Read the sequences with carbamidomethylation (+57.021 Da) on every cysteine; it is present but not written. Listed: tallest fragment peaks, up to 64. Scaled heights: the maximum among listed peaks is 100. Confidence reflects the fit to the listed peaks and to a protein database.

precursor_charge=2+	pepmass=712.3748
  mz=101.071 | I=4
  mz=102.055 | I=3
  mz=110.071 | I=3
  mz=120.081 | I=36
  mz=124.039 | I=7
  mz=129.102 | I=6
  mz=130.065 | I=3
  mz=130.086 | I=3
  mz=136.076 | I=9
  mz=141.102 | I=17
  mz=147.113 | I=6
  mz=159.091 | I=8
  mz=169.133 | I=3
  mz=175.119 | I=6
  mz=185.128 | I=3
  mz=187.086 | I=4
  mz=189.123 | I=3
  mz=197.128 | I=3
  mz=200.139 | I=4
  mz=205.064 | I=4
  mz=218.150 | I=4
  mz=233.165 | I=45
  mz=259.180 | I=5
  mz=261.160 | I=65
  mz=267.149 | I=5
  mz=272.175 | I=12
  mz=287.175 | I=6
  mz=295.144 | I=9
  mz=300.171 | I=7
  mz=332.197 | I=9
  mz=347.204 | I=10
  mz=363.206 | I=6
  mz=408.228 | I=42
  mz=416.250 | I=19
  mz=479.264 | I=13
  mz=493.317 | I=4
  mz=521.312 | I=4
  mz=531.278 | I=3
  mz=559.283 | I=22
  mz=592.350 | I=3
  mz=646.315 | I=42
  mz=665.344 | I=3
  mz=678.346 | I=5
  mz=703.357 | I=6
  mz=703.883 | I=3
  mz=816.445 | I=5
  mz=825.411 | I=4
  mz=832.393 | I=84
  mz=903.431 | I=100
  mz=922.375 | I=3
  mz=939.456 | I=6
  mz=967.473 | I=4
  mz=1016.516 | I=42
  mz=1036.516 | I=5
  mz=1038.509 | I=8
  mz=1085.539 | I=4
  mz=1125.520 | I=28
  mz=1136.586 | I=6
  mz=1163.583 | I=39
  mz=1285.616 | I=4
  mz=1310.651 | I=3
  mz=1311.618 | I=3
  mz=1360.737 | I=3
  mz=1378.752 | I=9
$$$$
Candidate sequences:
#1 IFFIAWSPDTAR (confidence 0.99)
Calculated monoisotopic mass: 1422.7296 Da
Backbone bonds with an ion: 9 of 11
Residues the ladder does not order: P8-D9, T10-A11
Fragment annotation:
120.081  imm F
159.091  imm W
175.119  y1
185.128  int(IA)
233.165  a2
261.160  b2
267.149  int(FF-CO)
295.144  int(FF)
332.197  int(FIA)
347.204  y3
408.228  b3
479.264  int(FFIA)
493.317  a4
521.312  b4
559.283  y5
592.350  b5
646.315  y6
832.393  y7
903.431  y8
1016.516  y9
1163.583  y10
1310.651  y11

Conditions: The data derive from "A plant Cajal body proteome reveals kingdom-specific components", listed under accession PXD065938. Origin (species): Nicotiana benthamiana. Sample conditions: material: leaf nuclear fractions and isolated Cajal bodies; extract: fluorescence-activated sorted nuclei and particles, crosslink reversed; method: label-free, Orbitrap Exploris 480, top20 HCD; pooled peak list. Proteins were subjected to digestion with trypsin. Where isotope peaks gave a fragment's charge, it was converted to its singly charged m/z.